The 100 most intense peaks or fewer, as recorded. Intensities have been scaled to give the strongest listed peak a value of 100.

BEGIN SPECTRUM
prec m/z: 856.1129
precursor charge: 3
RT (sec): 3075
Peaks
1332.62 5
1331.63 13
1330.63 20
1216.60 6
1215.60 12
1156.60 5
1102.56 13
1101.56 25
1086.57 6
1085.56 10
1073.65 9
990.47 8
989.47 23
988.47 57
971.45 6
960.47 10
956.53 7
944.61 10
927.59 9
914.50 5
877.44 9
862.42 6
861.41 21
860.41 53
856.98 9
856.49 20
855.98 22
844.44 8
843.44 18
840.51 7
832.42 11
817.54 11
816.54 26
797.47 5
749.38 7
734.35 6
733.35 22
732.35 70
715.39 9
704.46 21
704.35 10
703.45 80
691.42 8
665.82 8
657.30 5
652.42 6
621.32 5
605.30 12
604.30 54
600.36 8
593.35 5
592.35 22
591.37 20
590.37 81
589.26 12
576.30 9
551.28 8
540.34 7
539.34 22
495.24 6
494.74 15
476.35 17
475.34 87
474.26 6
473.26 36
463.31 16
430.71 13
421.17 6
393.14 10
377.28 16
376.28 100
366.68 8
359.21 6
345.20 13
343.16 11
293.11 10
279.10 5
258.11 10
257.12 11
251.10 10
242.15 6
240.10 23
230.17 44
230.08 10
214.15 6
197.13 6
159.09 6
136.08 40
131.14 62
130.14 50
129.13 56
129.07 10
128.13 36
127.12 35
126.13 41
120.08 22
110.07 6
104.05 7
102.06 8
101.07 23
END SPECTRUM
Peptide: [TMT6plex]-DQMQQQLNDYEQLLDVK[TMT6plex], 0.99
Chemical formula: C105[13C]8H182N26[15N]2O37S
Calculated monoisotopic mass: 2565.3150 Da
Mass error: +0.7 ppm
Bond coverage: 15 of 16
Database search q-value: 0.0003
Source protein: Lamin-B1 (LMNB1, P20700)
Residues: 351-367
Organism: Homo sapiens
Observed mass: 2565.317 Da
Peak identities: 101.07 (imm. Q), 102.06 (imm. E), 104.05 (imm. M), 126.13 (tag reporter), 127.12 (tag reporter), 128.13 (tag reporter), 129.13 (tag reporter), 130.14 (tag reporter), 131.14 (tag reporter), 136.08 (imm. Y), 214.15 (internal-QL-CO), 230.08 (internal-ND), 230.17 (tag ion), 240.10 (internal-EQ-H2O), 242.15 (internal-QL), 251.10 (internal-DY-CO), 257.12 (internal-QQ), 258.11 (internal-EQ), 279.10 (internal-DY), 293.11 (internal-YE), 343.16 (internal-LND), 345.20 (b1), 376.28 (y1), 377.28 (y1 isotope), 393.14 (internal-NDY), 421.17 (internal-YEQ), 473.26 (b2), 474.26 (b2 isotope), 475.34 (y2), 476.35 (y2 isotope), 576.30 (a3), 590.37 (y3), 591.37 (y3 isotope), 604.30 (b3), 605.30 (b3 isotope), 703.45 (y4), 704.46 (y4 isotope), 732.35 (b4), 733.35 (b4 isotope), 734.35 (b4 2nd isotope), 816.54 (y5), 817.54 (y5 isotope), 832.42 (a5), 860.41 (b5), 861.41 (b5 isotope), 862.42 (b5 2nd isotope), 960.47 (a6), 971.45 (b6-NH3), 988.47 (b6), 989.47 (b6 isotope), 990.47 (b6 2nd isotope), 1073.65 (y7), 1101.56 (b7), 1102.56 (b7 isotope), 1215.60 (b8), 1216.60 (b8 isotope), 1330.63 (b9), 1331.63 (b9 isotope), 1332.62 (b9 2nd isotope)

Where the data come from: Taxon: Homo sapiens. Sample conditions: run type: fraction series; material: synovial tissue; mixed groups: rheumatoid arthritis pools and osteoarthritis pools; extract: high pH reversed-phase peptide fraction. The digestion used trypsin. The instrument in this experiment was Q Exactive; ions were fragmented by HCD.